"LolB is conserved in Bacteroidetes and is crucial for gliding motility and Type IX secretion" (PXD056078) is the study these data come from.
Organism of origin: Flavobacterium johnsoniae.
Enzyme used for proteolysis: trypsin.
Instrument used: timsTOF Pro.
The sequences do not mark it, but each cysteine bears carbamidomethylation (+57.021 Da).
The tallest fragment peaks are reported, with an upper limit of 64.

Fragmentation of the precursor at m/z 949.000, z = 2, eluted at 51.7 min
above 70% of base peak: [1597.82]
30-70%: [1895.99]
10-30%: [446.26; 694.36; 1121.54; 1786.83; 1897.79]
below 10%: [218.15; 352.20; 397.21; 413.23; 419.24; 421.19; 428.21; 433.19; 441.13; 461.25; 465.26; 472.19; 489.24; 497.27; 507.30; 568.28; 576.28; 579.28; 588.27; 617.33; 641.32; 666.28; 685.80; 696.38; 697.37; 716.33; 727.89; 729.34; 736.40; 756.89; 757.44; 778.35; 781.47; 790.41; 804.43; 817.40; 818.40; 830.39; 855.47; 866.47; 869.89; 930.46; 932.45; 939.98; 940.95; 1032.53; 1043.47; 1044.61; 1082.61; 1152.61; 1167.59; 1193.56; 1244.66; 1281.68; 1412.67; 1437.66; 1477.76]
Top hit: EGIPIWGLTIQNEPMAK
Confidence: probable
Mods: none; Theoretical neutral mass: 1895.9815 Da; Share of listed intensity explained: 32%; Bond coverage: 8 of 16; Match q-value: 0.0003; Protein: Glucosylceramidase (SAMN05444388_101371, A0A1M5GEM5); Taxon: Flavobacterium johnsoniae; Measured neutral mass: 1895.985 Da; Order not fixed by the main ion series: E1-I3, G7-L8, Q11-M15, A16-K17
Annotated peaks: 1597.82 (y14+); 694.36 (y12++); 397.21 (b4+); 939.98 (precursor-H2O++); 790.41 (y14-H2O++); 218.15 (y2+); 930.46 (y8+); 866.47 (b8+); 817.40 (y7+); 696.38 (b6+)